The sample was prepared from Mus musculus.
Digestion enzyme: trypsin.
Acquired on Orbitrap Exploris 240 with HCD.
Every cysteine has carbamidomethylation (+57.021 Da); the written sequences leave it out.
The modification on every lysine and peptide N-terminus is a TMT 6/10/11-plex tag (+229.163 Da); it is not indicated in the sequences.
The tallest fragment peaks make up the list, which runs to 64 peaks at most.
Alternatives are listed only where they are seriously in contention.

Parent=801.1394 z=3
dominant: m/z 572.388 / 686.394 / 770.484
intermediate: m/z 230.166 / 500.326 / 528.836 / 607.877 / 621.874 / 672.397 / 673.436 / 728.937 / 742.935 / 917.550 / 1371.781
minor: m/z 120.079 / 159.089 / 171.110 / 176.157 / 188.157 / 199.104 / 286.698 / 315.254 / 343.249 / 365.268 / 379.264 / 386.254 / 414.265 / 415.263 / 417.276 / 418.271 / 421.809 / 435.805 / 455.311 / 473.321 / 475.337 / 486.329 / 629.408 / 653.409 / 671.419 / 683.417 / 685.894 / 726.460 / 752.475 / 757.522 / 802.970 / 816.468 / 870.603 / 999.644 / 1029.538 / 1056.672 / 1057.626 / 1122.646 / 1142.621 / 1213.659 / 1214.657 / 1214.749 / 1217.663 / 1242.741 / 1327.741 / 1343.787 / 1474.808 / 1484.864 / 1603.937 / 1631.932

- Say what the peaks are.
  686.394 is b8 2+, 572.388 is y3, 770.484 is y5, 742.935 is b9 2+, 230.166 is intact tag, 621.874 is b7 2+, 500.326 is b5 2+, 673.436 is y4, 528.836 is b6 2+, 917.550 is y6, 1371.781 is b8, 120.079 is imm F, 816.468 is b10 2+, 171.110 is PT-CO internal, 475.337 is y2, 455.311 is PK internal, 199.104 is PT internal, 1484.864 is b9, 653.409 is PTPK internal, 343.249 is b1, 999.644 is b5, 315.254 is a1, 1056.672 is b6, 1242.741 is b7, 286.698 is y3 2+, 757.522 is b3, 1214.749 is a7, 379.264 is b3 2+, 435.805 is b4 2+, 752.475 is y5-H2O, 1631.932 is b10, 870.603 is b4, 1603.937 is a10, 1343.787 is a8, 1327.741 is y9-H2O, 159.089 is imm W

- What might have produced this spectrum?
  IGKLEGWELFPTPKV - almost certain, 99%